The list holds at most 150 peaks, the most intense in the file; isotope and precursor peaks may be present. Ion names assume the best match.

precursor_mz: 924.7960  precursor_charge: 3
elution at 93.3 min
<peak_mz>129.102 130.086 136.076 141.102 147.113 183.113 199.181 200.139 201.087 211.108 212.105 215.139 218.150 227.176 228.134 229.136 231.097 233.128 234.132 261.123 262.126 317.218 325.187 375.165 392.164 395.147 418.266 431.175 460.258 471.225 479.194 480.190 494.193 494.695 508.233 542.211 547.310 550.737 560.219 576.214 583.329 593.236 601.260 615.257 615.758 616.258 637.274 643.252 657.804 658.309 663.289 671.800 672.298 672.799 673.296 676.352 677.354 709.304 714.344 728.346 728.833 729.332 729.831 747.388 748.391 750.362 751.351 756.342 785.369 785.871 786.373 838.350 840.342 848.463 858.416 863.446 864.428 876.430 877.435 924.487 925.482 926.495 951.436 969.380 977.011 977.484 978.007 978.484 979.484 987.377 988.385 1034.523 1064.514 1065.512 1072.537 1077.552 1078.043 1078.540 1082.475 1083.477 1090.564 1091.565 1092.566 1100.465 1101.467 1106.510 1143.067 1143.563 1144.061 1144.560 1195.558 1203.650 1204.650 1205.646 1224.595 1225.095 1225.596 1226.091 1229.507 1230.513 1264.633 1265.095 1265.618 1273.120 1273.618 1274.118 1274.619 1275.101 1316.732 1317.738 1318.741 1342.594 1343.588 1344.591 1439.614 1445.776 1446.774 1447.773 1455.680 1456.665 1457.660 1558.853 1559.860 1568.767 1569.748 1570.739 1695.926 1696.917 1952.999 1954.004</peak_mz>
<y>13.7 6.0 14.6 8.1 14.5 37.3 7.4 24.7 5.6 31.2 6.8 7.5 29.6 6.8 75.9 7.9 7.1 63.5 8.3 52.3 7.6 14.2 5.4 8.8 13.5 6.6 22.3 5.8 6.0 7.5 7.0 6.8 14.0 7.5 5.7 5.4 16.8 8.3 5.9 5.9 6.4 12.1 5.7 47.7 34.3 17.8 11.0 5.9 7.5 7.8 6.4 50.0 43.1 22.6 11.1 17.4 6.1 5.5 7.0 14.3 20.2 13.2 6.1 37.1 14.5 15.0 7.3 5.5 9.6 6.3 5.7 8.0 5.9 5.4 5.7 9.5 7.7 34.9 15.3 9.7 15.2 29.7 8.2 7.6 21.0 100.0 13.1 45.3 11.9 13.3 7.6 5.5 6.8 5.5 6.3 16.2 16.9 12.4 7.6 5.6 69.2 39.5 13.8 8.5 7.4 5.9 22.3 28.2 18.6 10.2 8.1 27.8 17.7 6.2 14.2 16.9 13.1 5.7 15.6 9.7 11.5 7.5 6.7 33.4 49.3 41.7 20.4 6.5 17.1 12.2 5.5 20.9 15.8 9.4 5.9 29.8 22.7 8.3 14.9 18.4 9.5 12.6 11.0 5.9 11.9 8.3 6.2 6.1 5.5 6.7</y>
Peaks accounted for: 147.113 = y1, 218.150 = y2, 317.218 = y3, 418.266 = y4, 547.310 = y5, 676.352 = y6, 747.388 = y7, 876.430 = y8, 977.484 = y9, 1090.564 = y10, 1203.650 = y11, 1316.732 = y12, 1445.776 = y13, 1558.853 = y14, 1695.926 = y15, 848.463 = y15^2, 1952.999 = y17, 977.011 = y17^2, 1077.552 = y19^2, 1143.067 = y20^2, 1224.595 = y21^2, 1273.120 = y22^2, 228.134 = b2, 325.187 = b3, 785.369 = b13^2, 129.102 = y1-H2O, 130.086 = y1-NH3, 858.416 = y8-H2O, 211.108 = b2-NH3, 471.225 = b4-NH3, 1439.614 = b12-NH3, 200.139 = a2, 199.181 = int(LI-CO), 201.087 = int(EA), 212.105 = int(NP), 215.139 = int(LT), 227.176 = int(LI), 231.097 = int(TE), 233.128 = int(PY-CO), 261.123 = int(PY), 375.165 = int(NPY), 392.164 = int(PYM), 395.147 = int(PC[+57.0215]H), 431.175 = int(TEAE), 479.194 = int(PYMS), 508.233 = int(PC[+57.0215]HI), 593.236 = int(PYMSN), 637.274 = int(PC[+57.0215]HIE), 750.362 = int(PC[+57.0215]HIEL), 136.076 = imm Y, 229.136 = b2 iso1, 234.132 = int(PY-CO) iso1, 262.126 = int(PY) iso1, 677.354 = y6 iso1, 748.391 = y7 iso1, 785.871 = b13^2 iso1, 786.373 = b13^2 iso2, 877.435 = y8 iso1, 978.484 = y9 iso1, 979.484 = y9 iso2, 1091.565 = y10 iso1, 1092.566 = y10 iso2, 1143.563 = y20^2 iso1, 1144.061 = y20^2 iso2, 1144.560 = y20^2 iso3, 1204.650 = y11 iso1, 1205.646 = y11 iso2, 1225.095 = y21^2 iso1, 1225.596 = y21^2 iso2, 1226.091 = y21^2 iso3, 1273.618 = y22^2 iso1, 1274.118 = y22^2 iso2, 1274.619 = y22^2 iso3, 1317.738 = y12 iso1, 1318.741 = y12 iso2, 1446.774 = y13 iso1, 1447.773 = y13 iso2, 1559.860 = y14 iso1, 1696.917 = y15 iso1, 1954.004 = y17 iso1
ID: INPYMSNPC[+57.0215]HIELILTEAEETVAK [99%]
Molecular formula: C121H194N30O40S2
Calculated monoisotopic mass: 2771.3510 Da
Error: +5.5 ppm
Matched intensity: 64%
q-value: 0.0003
Neutral mass: 2771.366 Da

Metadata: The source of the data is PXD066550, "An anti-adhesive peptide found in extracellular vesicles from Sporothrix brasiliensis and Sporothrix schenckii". This one is from Sporothrix sp. Proteolysis: trypsin. Mass spectrometer: Orbitrap Exploris 480. Fragmentation method: HCD.